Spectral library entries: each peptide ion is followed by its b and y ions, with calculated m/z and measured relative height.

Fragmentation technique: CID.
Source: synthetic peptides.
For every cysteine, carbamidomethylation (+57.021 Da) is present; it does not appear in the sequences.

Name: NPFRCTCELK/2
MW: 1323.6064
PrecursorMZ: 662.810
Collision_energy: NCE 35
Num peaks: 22
260.20 24 y2
359.17 3 b3
388.68 1 b6^2+
389.24 3 y3
405.68 1 y6^2+
468.69 6 b7^2+
483.73 1 y7^2+
515.27 10 b4
533.22 31 b8^2+
549.27 9 y4
557.26 13 y8^2+
589.76 18 b9^2+
605.79 29 y9^2+
650.32 5 y5
675.30 3 b5
776.35 11 b6
810.35 10 y6
936.38 10 b7
966.45 10 y7
1065.42 100 b8
1113.52 4 y8
1178.51 54 b9

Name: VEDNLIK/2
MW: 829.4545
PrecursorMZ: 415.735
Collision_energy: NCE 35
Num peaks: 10
147.11 5 y1
229.12 34 b2
260.20 4 y2
344.15 3 b3
373.28 1 y3
487.32 5 y4
571.27 3 b5
602.35 100 y5
684.36 5 b6
731.39 34 y6

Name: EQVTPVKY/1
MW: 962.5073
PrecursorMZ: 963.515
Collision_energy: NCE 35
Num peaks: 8
310.18 3 y2
357.18 2 b3
409.24 5 y3
506.30 2 y4
555.28 45 b5
654.35 96 b6
782.44 100 b7
834.47 2 y7

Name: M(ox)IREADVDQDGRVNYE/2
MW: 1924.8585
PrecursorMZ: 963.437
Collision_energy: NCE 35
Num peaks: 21
546.27 2 b4
617.31 1 b5
680.34 1 y5
701.82 2 b12^2+
732.33 37 b6
737.36 100 y6
751.36 2 b13^2+
808.38 5 b14^2+
831.40 4 b7
833.38 3 y14^2+
852.38 3 y7
889.92 12 y15^2+
946.43 34 b8
980.44 40 y8
1074.49 2 b9
1095.47 4 y9
1189.52 41 b10
1194.54 49 y10
1309.57 3 y11
1380.60 4 y12
1509.65 2 y13

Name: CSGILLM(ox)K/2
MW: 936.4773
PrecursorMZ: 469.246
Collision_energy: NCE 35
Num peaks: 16
147.11 7 y1
248.07 31 b2
294.15 27 y2
305.09 20 b3
317.20 2 y5^2+
345.71 2 y6^2+
389.23 3 y7^2+
407.23 41 y3
418.18 33 b4
520.32 96 y4
531.26 16 b5
633.40 18 y5
644.34 15 b6
690.42 100 y6
777.45 13 y7
791.38 15 b7

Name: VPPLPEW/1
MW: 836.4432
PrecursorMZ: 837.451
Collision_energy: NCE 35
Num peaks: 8
294.18 5 b3
334.14 2 y2
407.27 42 b4
431.19 100 y3
504.32 6 b5
633.36 88 b6
641.33 40 y5
738.38 93 y6

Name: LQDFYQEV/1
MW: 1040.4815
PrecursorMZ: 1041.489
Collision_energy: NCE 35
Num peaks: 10
357.18 11 b3
375.19 4 y3
504.25 7 b4
538.25 13 y4
667.31 41 b5
685.32 7 y5
795.37 42 b6
800.35 18 y6
924.41 100 b7
928.40 2 y7